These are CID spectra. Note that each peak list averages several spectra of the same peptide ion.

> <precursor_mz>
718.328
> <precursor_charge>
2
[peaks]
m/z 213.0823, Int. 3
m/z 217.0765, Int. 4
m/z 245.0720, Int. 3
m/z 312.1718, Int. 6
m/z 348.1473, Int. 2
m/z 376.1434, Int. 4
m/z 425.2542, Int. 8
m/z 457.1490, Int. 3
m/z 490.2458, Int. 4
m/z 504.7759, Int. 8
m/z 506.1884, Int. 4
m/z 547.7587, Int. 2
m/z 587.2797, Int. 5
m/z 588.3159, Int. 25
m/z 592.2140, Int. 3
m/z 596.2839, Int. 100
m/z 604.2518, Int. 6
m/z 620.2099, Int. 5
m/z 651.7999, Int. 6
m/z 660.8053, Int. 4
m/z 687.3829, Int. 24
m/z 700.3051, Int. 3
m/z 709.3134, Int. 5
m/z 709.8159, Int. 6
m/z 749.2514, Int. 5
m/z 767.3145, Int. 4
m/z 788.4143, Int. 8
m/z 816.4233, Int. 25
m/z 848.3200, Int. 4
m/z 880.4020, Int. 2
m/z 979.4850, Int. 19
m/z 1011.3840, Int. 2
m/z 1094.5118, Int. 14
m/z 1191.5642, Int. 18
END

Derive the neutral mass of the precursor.
Subtract 1.00728 from the m/z and multiply the result by 2: 1434.641 Da.

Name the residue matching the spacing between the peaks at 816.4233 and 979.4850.
Observed difference: 163.0617. Matching residue: tyrosine (Y). Residue mass: 163.0633.

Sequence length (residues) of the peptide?
11 amino acid residues.

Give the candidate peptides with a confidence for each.
DEPDYEVYLHR 0.99

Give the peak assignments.
* 213.0823 = int PD
* 217.0765 = a2
* 245.0720 = b2
* 312.1718 = y2
* 376.1434 = int PDY
* 425.2542 = y3
* 457.1490 = b4
* 490.2458 = y7^2
* 547.7587 = y8^2
* 587.2797 = y9-18^2
* 588.3159 = y4
* 592.2140 = a5
* 596.2839 = y9^2
* 604.2518 = int PDYEV
* 620.2099 = b5
* 651.7999 = y10-18^2
* 660.8053 = y10^2
* 687.3829 = y5
* 709.3134 = precursor-18^2
* 709.8159 = precursor-18^2 isotope
* 749.2514 = b6
* 767.3145 = int PDYEVY
* 816.4233 = y6
* 848.3200 = b7
* 979.4850 = y7
* 1011.3840 = b8
* 1094.5118 = y8
* 1191.5642 = y9

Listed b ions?
b2, b4, b5, b6, b7 and b8.

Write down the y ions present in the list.
y2, y3, y4, y5, y6, y7, y8, y9 and y10.